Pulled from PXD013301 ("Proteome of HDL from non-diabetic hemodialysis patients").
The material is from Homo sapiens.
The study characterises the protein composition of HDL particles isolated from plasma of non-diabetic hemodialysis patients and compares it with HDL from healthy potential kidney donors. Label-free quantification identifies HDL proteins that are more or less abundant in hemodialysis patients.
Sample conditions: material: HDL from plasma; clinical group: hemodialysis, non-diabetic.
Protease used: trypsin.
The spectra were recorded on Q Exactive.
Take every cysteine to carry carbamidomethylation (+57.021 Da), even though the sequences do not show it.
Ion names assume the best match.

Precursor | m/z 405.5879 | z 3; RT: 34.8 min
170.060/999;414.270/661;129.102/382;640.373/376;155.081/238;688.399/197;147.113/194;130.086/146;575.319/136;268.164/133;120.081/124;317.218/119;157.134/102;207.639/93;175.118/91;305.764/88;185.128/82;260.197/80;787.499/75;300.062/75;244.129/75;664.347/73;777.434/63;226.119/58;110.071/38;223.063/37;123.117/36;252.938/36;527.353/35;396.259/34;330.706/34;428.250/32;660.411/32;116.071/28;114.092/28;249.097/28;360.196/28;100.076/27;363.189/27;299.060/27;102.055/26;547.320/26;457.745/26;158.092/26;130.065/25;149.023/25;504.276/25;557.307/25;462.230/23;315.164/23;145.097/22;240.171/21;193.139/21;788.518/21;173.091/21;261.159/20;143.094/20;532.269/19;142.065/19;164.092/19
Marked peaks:
147.113 y1 +K
260.197 y2 +L
317.218 y3 +G
414.270 y4 +P
207.639 y4²⁺
527.353 y5 +I
787.499 y7 +FI
185.128 b2 +LA
428.250 b4 +DK
575.319 b5 +F
688.399 b6 +I
129.102 y1-H2O
130.086 y1-NH3
396.259 y4-H2O
557.307 b5-H2O
157.134 a2
547.320 a5
660.411 a6
268.164 internal IPG
315.164 internal ADK
120.081 imm. F
Match: LADKFIIPGLK
How sure: firm, 99%
Lower-ranked matches: none close
Explained intensity: 49%
Protein: Apolipoprotein B-100 (APOB, P04114)
Location: 3726-3736
Organism: Homo sapiens
Measured neutral mass: 1213.742 Da
Peptide ends: one end was not made by the enzyme